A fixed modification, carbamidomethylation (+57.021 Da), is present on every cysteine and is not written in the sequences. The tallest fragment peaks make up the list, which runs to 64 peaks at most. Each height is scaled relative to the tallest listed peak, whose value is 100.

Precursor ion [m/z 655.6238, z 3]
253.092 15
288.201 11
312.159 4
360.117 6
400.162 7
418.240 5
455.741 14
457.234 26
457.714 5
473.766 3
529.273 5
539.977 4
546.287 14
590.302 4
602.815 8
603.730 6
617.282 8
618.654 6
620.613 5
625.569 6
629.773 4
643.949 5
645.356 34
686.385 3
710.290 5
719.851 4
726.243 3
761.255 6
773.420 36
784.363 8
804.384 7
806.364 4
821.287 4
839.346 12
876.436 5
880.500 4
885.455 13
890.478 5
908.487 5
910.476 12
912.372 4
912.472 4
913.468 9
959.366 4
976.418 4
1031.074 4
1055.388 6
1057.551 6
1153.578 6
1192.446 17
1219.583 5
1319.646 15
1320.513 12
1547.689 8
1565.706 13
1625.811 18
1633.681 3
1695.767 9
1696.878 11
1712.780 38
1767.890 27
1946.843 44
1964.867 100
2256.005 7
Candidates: {"DHFMDDFFHQVEEIR": 0.99}
Chemical formula: C88H121N23O27S; From protein: Syntaxin-2 (STX2, P32856); Position in protein: 26-40; Residues the ladder does not order: M4-D5, I14-R15
Ions assigned:
253.092 15 b2
288.201 11 y2
312.159 4 ?
360.117 6 ?
400.162 7 b3
418.240 5 ?
455.741 14 y7^2
457.234 26 ?
457.714 5 ?
473.766 3 ?
529.273 5 y8^2
539.977 4 ?
546.287 14 y4
590.302 4 ?
602.815 8 y9^2
603.730 6 ?
617.282 8 y14^3
618.654 6 ?
620.613 5 ?
625.569 6 ?
629.773 4 ?
643.949 5 ?
645.356 34 y5
686.385 3 ?
710.290 5 b11^2
719.851 4 ?
726.243 3 ?
761.255 6 b6
773.420 36 y6
784.363 8 ?
804.384 7 ?
806.364 4 ?
821.287 4 ?
839.346 12 b13^2
876.436 5 ?
880.500 4 ?
885.455 13 ?
890.478 5 ?
908.487 5 ?
910.476 12 y7
912.372 4 ?
912.472 4 ?
913.468 9 ?
959.366 4 ?
976.418 4 ?
1031.074 4 ?
1055.388 6 b8
1057.551 6 y8
1153.578 6 ?
1192.446 17 b9
1219.583 5 ?
1319.646 15 y10
1320.513 12 b10
1547.689 8 y12-H2O
1565.706 13 y12
1625.811 18 ?
1633.681 3 ?
1695.767 9 y13-NH3
1696.878 11 ?
1712.780 38 y13
1767.890 27 ?
1946.843 44 ?
1964.867 100 parent
2256.005 7 ?

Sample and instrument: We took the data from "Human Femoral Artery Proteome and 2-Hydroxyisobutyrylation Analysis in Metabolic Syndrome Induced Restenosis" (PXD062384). The sample material stems from Homo sapiens. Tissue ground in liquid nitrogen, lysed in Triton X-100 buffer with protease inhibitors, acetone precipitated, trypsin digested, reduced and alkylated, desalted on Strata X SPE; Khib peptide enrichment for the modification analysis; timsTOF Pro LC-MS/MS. Cleavage enzyme: trypsin. Instrument used: timsTOF Pro. Note that fragments of known charge are reported as if singly charged.